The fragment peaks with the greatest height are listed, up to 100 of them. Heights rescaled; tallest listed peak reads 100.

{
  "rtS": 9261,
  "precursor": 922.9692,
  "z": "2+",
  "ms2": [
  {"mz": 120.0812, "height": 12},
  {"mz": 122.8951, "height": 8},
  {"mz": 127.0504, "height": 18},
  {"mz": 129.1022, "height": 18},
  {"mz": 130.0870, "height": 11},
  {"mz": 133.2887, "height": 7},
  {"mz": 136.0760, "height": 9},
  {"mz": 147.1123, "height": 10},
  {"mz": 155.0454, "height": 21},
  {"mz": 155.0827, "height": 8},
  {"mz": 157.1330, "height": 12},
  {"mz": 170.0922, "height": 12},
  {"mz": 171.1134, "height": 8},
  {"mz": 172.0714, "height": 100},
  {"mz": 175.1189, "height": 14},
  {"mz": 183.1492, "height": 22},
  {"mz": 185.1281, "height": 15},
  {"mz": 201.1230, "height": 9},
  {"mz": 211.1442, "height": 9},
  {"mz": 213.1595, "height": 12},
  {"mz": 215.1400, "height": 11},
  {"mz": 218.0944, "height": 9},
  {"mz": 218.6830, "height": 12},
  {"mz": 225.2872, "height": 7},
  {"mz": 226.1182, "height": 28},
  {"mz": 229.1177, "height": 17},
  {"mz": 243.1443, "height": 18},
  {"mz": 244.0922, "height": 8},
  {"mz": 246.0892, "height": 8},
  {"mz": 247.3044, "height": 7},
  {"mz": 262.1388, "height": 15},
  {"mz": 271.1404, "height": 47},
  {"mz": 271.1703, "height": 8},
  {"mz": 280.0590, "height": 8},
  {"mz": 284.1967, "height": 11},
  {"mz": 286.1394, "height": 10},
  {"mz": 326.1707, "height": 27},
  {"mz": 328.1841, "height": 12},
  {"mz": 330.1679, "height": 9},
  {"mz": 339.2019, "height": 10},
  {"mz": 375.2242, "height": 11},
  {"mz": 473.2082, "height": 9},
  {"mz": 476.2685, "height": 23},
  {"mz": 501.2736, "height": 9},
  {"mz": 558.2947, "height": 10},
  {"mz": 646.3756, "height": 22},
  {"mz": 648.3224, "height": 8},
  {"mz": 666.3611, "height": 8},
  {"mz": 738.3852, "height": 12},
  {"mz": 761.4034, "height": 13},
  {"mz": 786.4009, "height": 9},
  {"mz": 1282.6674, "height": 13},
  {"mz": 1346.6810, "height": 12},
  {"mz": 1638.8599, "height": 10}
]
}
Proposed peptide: GNVLDPLDM(+15.99)IDGITLDK (0.99)
Modifications: oxidation on M9; Molecular formula: C79H133N19O29S; Monoisotopic mass: 1843.9237 Da; Precursor mass error: +0.1 ppm; Intensity explained: 49%; Backbone bonds with an ion: 9 of 16; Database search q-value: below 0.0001; From protein: Valine--tRNA ligase (valS, B4F2M9); Protein positions: 571-587; Measured neutral mass: 1843.924 Da
Matched peaks: 172.0714 b2 | 271.1404 b3 | 326.1707 internal LDP | 476.2685 y4 | 646.3756 y6 | 155.0454 b2-NH3 | 129.1022 y1-H2O | 243.1443 a3 | 262.1388 y2 | 761.4034 y7 | 1346.6810 y12 | 328.1841 internal VLD | 130.0870 y1-NH3 | 375.2242 y3 | 286.1394 internal IDG | 147.1123 y1 | 330.1679 internal TLD | 473.2082 internal PLDM(+15.99)

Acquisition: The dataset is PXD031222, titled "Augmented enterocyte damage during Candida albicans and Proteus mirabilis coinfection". Species listed for the study: Candida albicans and Proteus mirabilis HI4320. The sample: strain: HI4320; medium: KBM cell culture medium; treatment: none (unconditioned medium); time: 5 h. For digestion, trypsin was used. Instrument | Q Exactive HF.